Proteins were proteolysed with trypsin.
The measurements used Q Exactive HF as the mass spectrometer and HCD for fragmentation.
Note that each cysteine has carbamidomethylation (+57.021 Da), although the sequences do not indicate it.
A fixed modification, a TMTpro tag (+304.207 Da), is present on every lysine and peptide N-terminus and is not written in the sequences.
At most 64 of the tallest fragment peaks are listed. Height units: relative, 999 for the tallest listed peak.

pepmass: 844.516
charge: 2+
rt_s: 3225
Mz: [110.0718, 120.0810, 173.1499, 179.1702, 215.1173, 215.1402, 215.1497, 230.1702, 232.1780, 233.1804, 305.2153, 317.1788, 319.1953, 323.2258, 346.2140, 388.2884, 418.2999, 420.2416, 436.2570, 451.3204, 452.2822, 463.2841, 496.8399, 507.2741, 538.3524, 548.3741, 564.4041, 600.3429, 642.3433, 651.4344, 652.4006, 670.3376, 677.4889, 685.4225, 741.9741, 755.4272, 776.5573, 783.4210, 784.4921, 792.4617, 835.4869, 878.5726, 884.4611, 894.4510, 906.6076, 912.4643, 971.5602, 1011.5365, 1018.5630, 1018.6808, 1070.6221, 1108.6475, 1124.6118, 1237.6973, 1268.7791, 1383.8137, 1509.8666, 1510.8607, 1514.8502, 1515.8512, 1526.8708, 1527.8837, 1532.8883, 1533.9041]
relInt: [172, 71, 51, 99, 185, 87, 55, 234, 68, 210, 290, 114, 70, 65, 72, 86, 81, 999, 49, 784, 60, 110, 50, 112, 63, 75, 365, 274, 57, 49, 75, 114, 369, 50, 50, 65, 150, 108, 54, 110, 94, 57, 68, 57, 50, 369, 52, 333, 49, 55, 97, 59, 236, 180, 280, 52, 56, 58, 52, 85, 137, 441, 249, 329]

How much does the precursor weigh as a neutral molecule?
Using (m/z − 1.00728) × 2, the mass is 1687.017 Da.

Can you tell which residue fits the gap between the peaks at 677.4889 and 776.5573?
Subtraction gives 99.0684, which matches the residue mass of valine (V) (99.0684).

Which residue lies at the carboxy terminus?
K = lysine.

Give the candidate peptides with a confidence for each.
N[+0.9840]SYLEVLLK
How sure: confident, 99%
Other possibilities: none

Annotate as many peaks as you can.
305.22,intact tag
420.24,b1
451.32,y1
507.27,b2
564.40,y2
642.34,a3
670.34,b3
677.49,y3
755.43,a4
776.56,y4
783.42,b4
894.45,b5-H2O
912.46,b5
1011.54,b6
1018.68,y6
1124.61,b7
1237.70,b8
1268.78,y8

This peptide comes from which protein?
Protein disulfide-isomerase A6 (PDIA6, Q15084), residues 314 to 322.

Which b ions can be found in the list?
b1, b2, b3, b4, b5, b6, b7 and b8.

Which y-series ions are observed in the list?
y1, y2, y3, y4, y6 and y8.